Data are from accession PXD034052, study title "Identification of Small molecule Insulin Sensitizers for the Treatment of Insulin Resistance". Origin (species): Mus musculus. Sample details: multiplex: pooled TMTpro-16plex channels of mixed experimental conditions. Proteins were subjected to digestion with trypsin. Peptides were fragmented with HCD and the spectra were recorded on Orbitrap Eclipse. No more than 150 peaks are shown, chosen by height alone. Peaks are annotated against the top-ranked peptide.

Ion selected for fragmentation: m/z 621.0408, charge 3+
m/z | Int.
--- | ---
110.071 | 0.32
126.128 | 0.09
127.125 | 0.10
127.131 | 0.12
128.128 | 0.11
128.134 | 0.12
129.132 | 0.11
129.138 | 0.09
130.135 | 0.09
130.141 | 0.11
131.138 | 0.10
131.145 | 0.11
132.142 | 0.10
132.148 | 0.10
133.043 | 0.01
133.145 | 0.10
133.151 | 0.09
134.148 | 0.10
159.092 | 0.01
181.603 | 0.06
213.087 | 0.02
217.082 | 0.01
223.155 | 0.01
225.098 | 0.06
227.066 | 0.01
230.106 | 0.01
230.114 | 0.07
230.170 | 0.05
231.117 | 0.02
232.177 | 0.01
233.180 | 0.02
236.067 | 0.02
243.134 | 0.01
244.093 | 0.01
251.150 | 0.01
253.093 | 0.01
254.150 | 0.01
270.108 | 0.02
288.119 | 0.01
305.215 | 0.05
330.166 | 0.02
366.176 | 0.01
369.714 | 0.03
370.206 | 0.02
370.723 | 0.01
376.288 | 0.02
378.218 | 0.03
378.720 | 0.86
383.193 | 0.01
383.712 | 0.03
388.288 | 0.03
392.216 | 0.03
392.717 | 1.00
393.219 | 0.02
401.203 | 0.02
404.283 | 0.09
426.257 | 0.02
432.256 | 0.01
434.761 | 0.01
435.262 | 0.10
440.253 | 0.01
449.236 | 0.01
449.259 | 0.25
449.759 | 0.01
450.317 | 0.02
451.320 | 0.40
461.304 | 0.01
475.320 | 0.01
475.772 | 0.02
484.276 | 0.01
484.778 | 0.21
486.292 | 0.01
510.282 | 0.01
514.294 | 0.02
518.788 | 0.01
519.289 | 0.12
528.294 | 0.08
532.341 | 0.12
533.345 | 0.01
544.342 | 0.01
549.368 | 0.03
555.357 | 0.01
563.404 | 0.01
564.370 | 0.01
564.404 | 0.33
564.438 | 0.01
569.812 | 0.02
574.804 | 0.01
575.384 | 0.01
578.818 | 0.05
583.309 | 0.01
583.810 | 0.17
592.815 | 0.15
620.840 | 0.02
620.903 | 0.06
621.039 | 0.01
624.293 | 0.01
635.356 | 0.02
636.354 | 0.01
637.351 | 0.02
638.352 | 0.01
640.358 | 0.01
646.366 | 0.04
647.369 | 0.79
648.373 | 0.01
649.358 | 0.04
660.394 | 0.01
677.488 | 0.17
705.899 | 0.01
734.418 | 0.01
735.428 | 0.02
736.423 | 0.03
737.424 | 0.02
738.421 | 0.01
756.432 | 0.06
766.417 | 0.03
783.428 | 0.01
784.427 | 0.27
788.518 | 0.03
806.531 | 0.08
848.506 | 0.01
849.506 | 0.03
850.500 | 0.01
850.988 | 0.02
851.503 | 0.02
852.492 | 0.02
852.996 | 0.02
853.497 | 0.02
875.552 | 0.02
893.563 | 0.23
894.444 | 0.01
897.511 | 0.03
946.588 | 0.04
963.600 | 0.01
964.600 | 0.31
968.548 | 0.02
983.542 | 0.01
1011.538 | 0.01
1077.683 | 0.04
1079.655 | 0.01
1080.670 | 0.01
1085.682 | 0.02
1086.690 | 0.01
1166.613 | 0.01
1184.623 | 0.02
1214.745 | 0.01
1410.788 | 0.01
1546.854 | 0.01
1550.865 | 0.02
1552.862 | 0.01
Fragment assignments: y(1) = 451.320, y(2) = 564.404, y(3) = 677.488, y(4) = 806.531, y(5) = 893.563, y(6) = 964.600, y(7) = 1077.683, y(8) = 1214.745, b(1) = 404.283, b(2) = 532.341, b(3) = 647.369, b(4) = 784.427, b(4) 2+ = 392.717, b(5) = 897.511, b(5) 2+ = 449.259, b(6) = 968.548, b(6) 2+ = 484.778, b(7) 2+ = 528.294, b(8) = 1184.623, b(8) 2+ = 592.815, b(9) 2+ = 649.358, b(10) = 1410.788, b(10) 2+ = 705.899, y(4)-H2O = 788.518, y(5)-H2O = 875.552, y(6)-H2O = 946.588, b(4)-H2O = 766.417, b(4)-H2O 2+ = 383.712, b(5)-H2O 2+ = 440.253, b(6)-H2O 2+ = 475.772, b(7)-H2O 2+ = 519.289, b(8)-H2O = 1166.613, b(8)-H2O 2+ = 583.810, b(9)-H2O 2+ = 640.358, a(1) = 376.288, a(4) = 756.432, precursor 3+ = 621.039, int. SE = 217.082, int. HI-CO = 223.155, int. DH-CO = 225.098, int. EL = 243.134, int. QD = 244.093, int. HI = 251.150, int. DH = 253.093, int. ASE-H2O = 270.108, int. ASE = 288.119, int. SEL = 330.166, int. DHI = 366.176, int. IASE = 401.203, Imm-H = 110.071, tag ion = 305.215, tag reporter = 126.128, tag reporter = 127.125, tag reporter = 127.131, tag reporter = 128.128, tag reporter = 128.134, tag reporter = 129.132, tag reporter = 129.138, tag reporter = 130.135, tag reporter = 130.141, tag reporter = 131.138, tag reporter = 131.145, tag reporter = 132.142, tag reporter = 132.148, tag reporter = 133.145, tag reporter = 133.151, tag reporter = 134.148, b(4) 2+ 13C = 393.219, b(5) 2+ 13C = 449.759, b(2) 13C = 533.345, b(3) 13C = 648.373
Top hit: [TMTpro]-VQDHIASELLK[TMTpro] (very high)
Modifications: a TMTpro tag on the N-terminus and a TMTpro tag on K11
Mass error: +2.1 ppm
Matched intensity: 77%
Bond coverage: 10 of 10
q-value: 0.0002
Taxon: Mus musculus
Observed mass: 1860.101 Da